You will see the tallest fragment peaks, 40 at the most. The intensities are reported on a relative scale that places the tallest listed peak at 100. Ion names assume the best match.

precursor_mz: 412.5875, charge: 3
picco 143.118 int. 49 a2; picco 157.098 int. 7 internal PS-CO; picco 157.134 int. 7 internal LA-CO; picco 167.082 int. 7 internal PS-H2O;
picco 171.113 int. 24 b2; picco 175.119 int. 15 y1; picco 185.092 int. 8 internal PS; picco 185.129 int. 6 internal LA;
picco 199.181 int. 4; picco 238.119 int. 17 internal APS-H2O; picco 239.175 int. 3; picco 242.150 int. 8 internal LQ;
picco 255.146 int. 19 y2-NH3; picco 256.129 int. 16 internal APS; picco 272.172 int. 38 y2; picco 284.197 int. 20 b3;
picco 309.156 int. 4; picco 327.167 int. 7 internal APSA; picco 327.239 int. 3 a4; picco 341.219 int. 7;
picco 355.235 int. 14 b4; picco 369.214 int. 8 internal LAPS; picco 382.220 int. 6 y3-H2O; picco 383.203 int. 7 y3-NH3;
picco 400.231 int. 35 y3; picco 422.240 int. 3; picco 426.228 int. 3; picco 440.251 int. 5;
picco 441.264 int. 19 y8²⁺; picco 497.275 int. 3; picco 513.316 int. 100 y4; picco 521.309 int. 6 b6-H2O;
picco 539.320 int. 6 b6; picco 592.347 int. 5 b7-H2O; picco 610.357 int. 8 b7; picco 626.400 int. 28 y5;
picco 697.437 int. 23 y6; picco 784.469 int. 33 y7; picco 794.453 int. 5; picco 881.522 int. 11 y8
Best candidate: AVLAPSAILQPR
Est. probability: 0.99
Other possibilities: none found
Theoretical neutral mass: 1234.7398 Da
Mass error: +0.7 ppm
Source protein: von Willebrand factor C and EGF domain-containing protein (VWCE, Q96DN2)
Location: 267-278
Precursor neutral mass: 1234.741 Da
Residues whose order the peaks leave open: A1-V2

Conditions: Sampled organism(s): Homo sapiens. Proteins were proteolysed with trypsin. Fragmentation technique: HCD.